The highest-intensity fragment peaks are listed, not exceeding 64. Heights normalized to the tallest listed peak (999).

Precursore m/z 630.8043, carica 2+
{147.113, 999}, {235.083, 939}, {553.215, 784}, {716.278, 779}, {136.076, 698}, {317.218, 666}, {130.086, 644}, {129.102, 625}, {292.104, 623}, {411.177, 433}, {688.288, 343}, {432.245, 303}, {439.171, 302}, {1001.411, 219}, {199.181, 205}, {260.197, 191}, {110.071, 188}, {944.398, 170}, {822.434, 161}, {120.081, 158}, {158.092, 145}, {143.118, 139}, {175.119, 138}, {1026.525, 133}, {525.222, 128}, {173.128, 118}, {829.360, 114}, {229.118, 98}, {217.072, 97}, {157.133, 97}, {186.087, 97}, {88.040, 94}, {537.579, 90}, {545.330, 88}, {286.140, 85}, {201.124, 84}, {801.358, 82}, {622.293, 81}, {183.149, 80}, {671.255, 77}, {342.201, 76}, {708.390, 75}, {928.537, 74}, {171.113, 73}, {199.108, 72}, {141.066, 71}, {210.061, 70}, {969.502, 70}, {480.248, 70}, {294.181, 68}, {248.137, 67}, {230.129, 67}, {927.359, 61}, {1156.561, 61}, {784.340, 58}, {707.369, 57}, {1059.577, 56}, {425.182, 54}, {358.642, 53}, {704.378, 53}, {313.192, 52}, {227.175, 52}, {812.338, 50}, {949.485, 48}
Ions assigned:
- 147.113: y1 +K
- 260.197: y2 +L
- 317.218: y3 +G
- 432.245: y4 +D
- 545.330: y5 +I
- 708.390: y6 +Y
- 822.434: y7 +N
- 969.502: y8 +F
- 1026.525: y9 +G
- 235.083: b2 +HN[-17.0265]
- 292.104: b3 +G
- 439.171: b4 +F
- 553.215: b5 +N
- 716.278: b6 +Y
- 358.642: b6++
- 829.360: b7 +I
- 944.398: b8 +D
- 1001.411: b9 +G
- 129.102: y1-H2O
- 130.086: y1-NH3
- 217.072: b2-H2O
- 812.338: b7-NH3
- 927.359: b8-NH3
- 411.177: a4
- 525.222: a5
- 688.288: a6
- 622.293: precursor-NH3++
- 143.118: internal GL-CO
- 171.113: internal GL
- 201.124: internal ID-CO
- 229.118: internal ID
- 286.140: internal IDG
- 425.182: internal FNY
- 88.040: D immonium
- 110.071: H immonium
- 120.081: F immonium
- 136.076: Y immonium
Assignment: HN[-17.0265]GFNYIDGLK
P(correct): 75%
Alternatives: nothing close
Observed mass: 1259.594 Da

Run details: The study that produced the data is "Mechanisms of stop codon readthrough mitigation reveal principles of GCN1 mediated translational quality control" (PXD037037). Species in the dataset: Caenorhabditis elegans and Homo sapiens. Proteins were proteolysed with trypsin. Instrument: Q Exactive HF (fragmentation by HCD).